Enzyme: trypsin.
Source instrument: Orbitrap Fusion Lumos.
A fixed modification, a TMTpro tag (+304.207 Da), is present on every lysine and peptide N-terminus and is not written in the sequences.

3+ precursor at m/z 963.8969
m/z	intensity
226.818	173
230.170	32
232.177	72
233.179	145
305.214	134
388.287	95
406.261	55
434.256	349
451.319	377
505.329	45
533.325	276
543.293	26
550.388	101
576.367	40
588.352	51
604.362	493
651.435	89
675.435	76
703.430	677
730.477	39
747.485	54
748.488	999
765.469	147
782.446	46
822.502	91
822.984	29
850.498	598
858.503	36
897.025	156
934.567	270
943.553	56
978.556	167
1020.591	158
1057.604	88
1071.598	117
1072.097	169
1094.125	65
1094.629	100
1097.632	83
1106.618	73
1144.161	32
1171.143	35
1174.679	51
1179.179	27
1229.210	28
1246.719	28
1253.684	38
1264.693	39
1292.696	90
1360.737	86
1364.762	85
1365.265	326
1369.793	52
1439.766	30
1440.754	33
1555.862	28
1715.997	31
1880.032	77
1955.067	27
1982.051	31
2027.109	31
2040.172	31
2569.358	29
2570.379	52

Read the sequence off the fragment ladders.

Charge 3+ and m/z 963.8969 put the neutral mass of the precursor at 2888.669 Da.

y fragments, read from the C-terminus, starting with one water and one proton (19.018):
y1 451.319: +432.301 = K(+304.21)
y2 550.388: +99.069 = V
y3 651.435: +101.047 = T
y4 748.488: +97.053 = P
y5 934.567: +186.079 = W
y6 1097.632: +163.065 = Y
y? 1715.997: +618.365 = a gap that fits K(+304.21) + W (order open)
y? 2040.172: +324.175 = a gap, not read here
From the end of the y ladder to the whole peptide (MH+): 849.50 = a gap, not read here

b ladder, starting at 1.007 for a proton, read from the N-terminus:
b1 434.256: +433.249 = E with the terminal +304.21
b2 533.325: +99.069 = V
b3 604.362: +71.037 = A
b4 703.430: +99.068 = V
b5 850.498: +147.068 = F
b? 1174.679: +324.181 = a gap, not read here
b? 1360.737: +186.058 = a gap that fits A + D, or E + G (order open)

Across the two ladders, b 1360.737 to the complement of y 1097.632: 432.31 = K(+304.21)

These singly charged ions give only part of the sequence: EVAVF[324.181 Da][186.058 Da]KYWPTVK.

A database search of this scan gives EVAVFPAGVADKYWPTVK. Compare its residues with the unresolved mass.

PAGV accounts for the 324.181 gap (calc. 324.180).
AD accounts for the 186.058 gap (calc. 186.064).
The whole peptide comes to 2888.662 Da, against 2888.669 measured.

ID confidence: very high
Interpreted peaks:
* 451.319 = y1
* 550.388 = y2
* 651.435 = y3
* 748.488 = y4
* 934.567 = y5
* 1097.632 = y6
* 765.469 = y7²⁺
* 822.984 = y8²⁺
* 1715.997 = y9
* 858.503 = y9²⁺
* 2040.172 = y13
* 1020.591 = y13²⁺
* 1094.125 = y14²⁺
* 1179.179 = y16²⁺
* 434.256 = b1
* 533.325 = b2
* 604.362 = b3
* 703.430 = b4
* 850.498 = b5
* 1174.679 = b9
* 1360.737 = b11
* 897.025 = b12²⁺
* 978.556 = b13²⁺
* 1071.598 = b14²⁺
* 730.477 = y4-H2O
* 1057.604 = b8-H2O
* 406.261 = a1
* 505.329 = a2
* 576.367 = a3
* 675.435 = a4
* 822.502 = a5
* 782.446 = internal-KYW
* 305.214 = tag ion
* 1072.097 = b14²⁺ isotope
* 1094.629 = y14²⁺ isotope